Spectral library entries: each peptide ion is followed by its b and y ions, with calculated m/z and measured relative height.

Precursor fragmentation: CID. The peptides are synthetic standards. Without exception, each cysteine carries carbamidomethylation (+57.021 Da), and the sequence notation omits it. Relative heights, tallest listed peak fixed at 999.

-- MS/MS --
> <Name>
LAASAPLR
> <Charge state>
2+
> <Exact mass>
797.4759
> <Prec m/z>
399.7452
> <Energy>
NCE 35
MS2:
175.119 / 9 y_1
185.128 / 513 b_2
228.650 / 3 y_4++
256.166 / 149 b_3
272.166 / 9 y_5++
288.203 / 4 y_2
307.685 / 101 y_6++
343.198 / 104 b_4
343.203 / 104 y_7++
385.256 / 322 y_3
414.235 / 132 b_5
456.293 / 215 y_4
511.287 / 2 b_6
543.325 / 370 y_5
614.362 / 999 y_6
624.372 / 6 b_7
685.399 / 99 y_7

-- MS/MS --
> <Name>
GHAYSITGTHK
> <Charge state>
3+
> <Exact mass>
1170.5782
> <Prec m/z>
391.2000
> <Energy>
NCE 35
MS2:
133.566 / 1 b_3++
147.113 / 34 y_1
193.113 / 3 y_3++
195.088 / 200 b_2
215.098 / 8 b_4++
221.624 / 60 y_4++
258.614 / 102 b_5++
266.125 / 56 b_3
272.148 / 627 y_5++
284.172 / 40 y_2
315.156 / 35 b_6++
328.690 / 54 y_6++
365.680 / 231 b_7++
372.206 / 105 y_7++
385.219 / 357 y_3
429.188 / 67 b_4
442.241 / 622 y_4
444.714 / 29 b_9++
453.738 / 88 y_8++
489.256 / 665 y_9++
513.244 / 116 b_10++
516.220 / 439 b_5
543.289 / 999 y_5
557.786 / 2 y_10++
629.304 / 317 b_6
656.373 / 32 y_6
730.352 / 13 b_7
743.405 / 35 y_7
787.373 / 2 b_8
888.421 / 2 b_9
906.468 / 1 y_8

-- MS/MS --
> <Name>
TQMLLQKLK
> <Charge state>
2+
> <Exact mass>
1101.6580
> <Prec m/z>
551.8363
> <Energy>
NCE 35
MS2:
230.114 / 445 b_2
260.197 / 123 y_2
315.221 / 18 y_5++
361.154 / 158 b_3
388.292 / 100 y_3
422.241 / 36 b_7++
437.283 / 169 y_7++
474.238 / 116 b_4
478.784 / 71 b_8++
501.312 / 145 y_8++
516.350 / 274 y_4
587.322 / 66 b_5
629.434 / 342 y_5
715.381 / 54 b_6
742.519 / 409 y_6
843.476 / 93 b_7
873.559 / 999 y_7
956.560 / 263 b_8
1001.618 / 10 y_8

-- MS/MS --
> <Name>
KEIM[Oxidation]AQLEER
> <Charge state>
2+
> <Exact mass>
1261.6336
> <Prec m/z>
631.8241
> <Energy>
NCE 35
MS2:
258.145 / 99 b_2
295.154 / 1 b_5++
304.162 / 999 y_2
359.184 / 11 b_6++
371.229 / 188 b_3
373.196 / 15 y_6++
433.204 / 220 y_3
446.713 / 27 y_7++
480.247 / 15 b_8++
503.255 / 106 y_8++
518.264 / 92 b_4
546.288 / 409 y_4
567.777 / 42 y_9++
589.301 / 110 b_5
674.347 / 361 y_5
717.360 / 92 b_6
745.384 / 902 y_6
830.444 / 140 b_7
892.419 / 598 y_7
959.487 / 722 b_8
1005.503 / 863 y_8
1088.529 / 186 b_9
1134.546 / 795 y_9

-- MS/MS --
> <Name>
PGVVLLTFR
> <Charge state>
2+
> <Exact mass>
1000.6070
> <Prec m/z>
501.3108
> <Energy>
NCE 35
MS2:
155.081 / 168 b_2
175.119 / 25 y_1
254.150 / 506 b_3
322.187 / 122 y_2
325.205 / 277 y_5++
353.218 / 411 b_4
374.739 / 4 y_6++
423.235 / 483 y_3
424.274 / 56 y_7++
452.784 / 4 y_8++
466.302 / 430 b_5
536.319 / 766 y_4
579.386 / 264 b_6
649.403 / 999 y_5
680.434 / 65 b_7
748.472 / 831 y_6
827.503 / 9 b_8
847.540 / 232 y_7
904.561 / 226 y_8

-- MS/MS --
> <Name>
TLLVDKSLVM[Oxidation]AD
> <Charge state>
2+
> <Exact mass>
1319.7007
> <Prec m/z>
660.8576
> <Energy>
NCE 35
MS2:
205.082 / 51 y_2
215.139 / 179 b_2
328.223 / 309 b_3
352.117 / 510 y_3
379.226 / 2 b_7++
390.202 / 1 y_7++
427.292 / 199 b_4
435.768 / 3 b_8++
451.186 / 405 y_4
485.303 / 14 b_9++
497.250 / 13 y_9++
542.318 / 130 b_5
553.792 / 280 y_10++
558.820 / 539 b_10++
564.270 / 99 y_5
594.339 / 806 b_11++
610.334 / 28 y_11++
651.302 / 369 y_6
670.413 / 64 b_6
757.445 / 127 b_7
779.397 / 129 y_7
870.529 / 508 b_8
894.424 / 642 y_8
969.598 / 999 b_9
993.492 / 540 y_9
1106.576 / 506 y_10
1116.633 / 282 b_10
1187.670 / 4 b_11
1219.660 / 1 y_11

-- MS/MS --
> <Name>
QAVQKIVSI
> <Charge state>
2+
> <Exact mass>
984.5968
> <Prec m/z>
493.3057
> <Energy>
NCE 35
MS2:
200.103 / 78 b_2
219.134 / 999 y_2
278.166 / 1 b_5++
280.194 / 1 y_5++
299.171 / 117 b_3
318.202 / 162 y_3
344.224 / 82 y_6++
384.242 / 61 b_7++
393.758 / 110 y_7++
427.230 / 245 b_4
427.758 / 245 b_8++
429.276 / 21 y_8++
431.286 / 54 y_4
555.325 / 17 b_5
559.381 / 348 y_5
668.409 / 120 b_6
687.440 / 263 y_6
767.477 / 589 b_7
786.508 / 202 y_7
854.509 / 62 b_8
857.545 / 13 y_8

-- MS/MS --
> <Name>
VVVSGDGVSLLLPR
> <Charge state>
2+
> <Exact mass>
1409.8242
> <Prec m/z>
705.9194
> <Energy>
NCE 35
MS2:
199.144 / 11 b_2
272.172 / 700 y_2
298.213 / 64 b_3
385.245 / 999 b_4
385.256 / 999 y_3
399.266 / 5 y_7++
442.266 / 36 b_5
485.290 / 5 y_9++
498.340 / 344 y_4
513.801 / 15 y_10++
557.293 / 187 b_6
557.317 / 187 y_11++
606.851 / 686 y_12++
611.424 / 197 y_5
614.314 / 119 b_7
656.385 / 26 y_13++
698.456 / 786 y_6
713.383 / 61 b_8
797.524 / 99 y_7
800.415 / 90 b_9
854.546 / 234 y_8
913.499 / 147 b_10
969.573 / 146 y_9
1026.583 / 987 b_11
1026.594 / 987 y_10
1113.626 / 387 y_11
1139.667 / 712 b_12
1212.695 / 217 y_12
1236.720 / 13 b_13
1311.763 / 1 y_13

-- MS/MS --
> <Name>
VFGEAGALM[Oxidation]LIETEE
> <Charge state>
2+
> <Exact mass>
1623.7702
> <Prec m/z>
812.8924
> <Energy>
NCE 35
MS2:
247.144 / 8 b_2
277.103 / 54 y_2
304.166 / 5 b_3
378.151 / 74 y_3
433.208 / 39 b_4
504.245 / 47 b_5
507.193 / 371 y_4
561.267 / 22 b_6
620.277 / 97 y_5
632.304 / 102 b_7
733.361 / 166 y_6
745.388 / 147 b_8
880.397 / 148 y_7
892.423 / 152 b_9
993.481 / 87 y_8
1005.507 / 142 b_10
1064.518 / 20 y_9
1118.591 / 999 b_11
1121.539 / 52 y_10
1192.577 / 72 y_11
1247.634 / 272 b_12
1321.619 / 3 y_12
1348.682 / 110 b_13
1378.641 / 12 y_13
1477.724 / 40 b_14
1525.709 / 1 y_14

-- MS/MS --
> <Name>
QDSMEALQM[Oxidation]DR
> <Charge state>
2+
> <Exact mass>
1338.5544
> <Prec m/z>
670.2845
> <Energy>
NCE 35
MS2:
244.093 / 70 b_2
290.146 / 75 y_2
331.125 / 40 b_3
375.184 / 6 y_6++
437.181 / 372 y_3
439.705 / 22 y_7++
462.165 / 43 b_4
505.226 / 49 y_8++
565.240 / 999 y_4
591.208 / 118 b_5
606.255 / 25 y_10++
678.324 / 536 y_5
749.361 / 827 y_6
775.329 / 116 b_7
878.404 / 431 y_7
903.388 / 71 b_8
1009.444 / 107 y_8
1050.423 / 35 b_9
1096.476 / 215 y_9
1165.450 / 45 b_10
1211.503 / 28 y_10

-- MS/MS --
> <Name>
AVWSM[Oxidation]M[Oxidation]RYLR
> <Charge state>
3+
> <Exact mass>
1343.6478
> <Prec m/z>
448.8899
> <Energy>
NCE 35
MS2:
171.113 / 67 b_2
175.119 / 1 y_1
226.137 / 1 y_3++
288.203 / 1 y_2
304.187 / 2 y_4++
357.192 / 10 b_3
377.705 / 8 y_5++
444.224 / 1 b_4
494.739 / 94 y_7++
529.233 / 1 b_8++
585.775 / 1 b_9++
587.778 / 999 y_8++
591.260 / 5 b_5
637.313 / 4 y_9++
738.295 / 1 b_6

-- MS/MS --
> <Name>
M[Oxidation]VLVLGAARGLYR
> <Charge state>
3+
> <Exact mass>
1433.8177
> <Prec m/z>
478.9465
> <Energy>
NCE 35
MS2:
169.595 / 1 y_2++
175.119 / 3 y_1
226.137 / 1 y_3++
247.111 / 81 b_2
338.182 / 5 y_2
360.195 / 84 b_3
368.217 / 9 y_6++
403.735 / 13 y_7++
432.246 / 162 y_8++
451.266 / 24 y_3
459.264 / 39 b_4
464.276 / 7 b_9++
488.788 / 143 y_9++
492.787 / 2 b_10++
508.288 / 7 y_4
538.322 / 217 y_10++
549.329 / 2 b_11++
572.348 / 13 b_5
594.864 / 999 y_11++
629.369 / 2 b_6
644.398 / 65 y_12++
664.389 / 1 y_5
700.406 / 2 b_7
735.426 / 1 y_6
771.443 / 1 b_8

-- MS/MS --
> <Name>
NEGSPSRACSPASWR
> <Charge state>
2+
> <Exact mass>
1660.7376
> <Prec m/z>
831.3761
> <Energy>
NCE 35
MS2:
244.093 / 9 b_2
301.114 / 13 b_3
361.198 / 20 y_2
388.146 / 13 b_4
400.188 / 4 b_8++
432.195 / 8 y_7++
448.230 / 20 y_3
480.204 / 3 b_9++
485.199 / 14 b_5
519.267 / 19 y_4
545.764 / 13 y_9++
572.231 / 14 b_6
572.246 / 14 b_11++
589.280 / 16 y_10++
607.765 / 8 b_12++
616.320 / 101 y_5
637.807 / 63 y_11++
651.281 / 37 b_13++
681.323 / 34 y_12++
703.352 / 88 y_6
709.833 / 999 y_13++
728.332 / 67 b_7
744.320 / 8 b_14++
774.355 / 40 y_14++
799.369 / 104 b_8
863.383 / 73 y_7
934.420 / 132 y_8
959.400 / 29 b_9
1046.432 / 59 b_10
1090.521 / 4 y_9
1143.485 / 6 b_11
1177.553 / 3 y_10
1214.522 / 72 b_12
1274.606 / 9 y_11
1301.554 / 56 b_13
1361.638 / 2 y_12
1487.633 / 41 b_14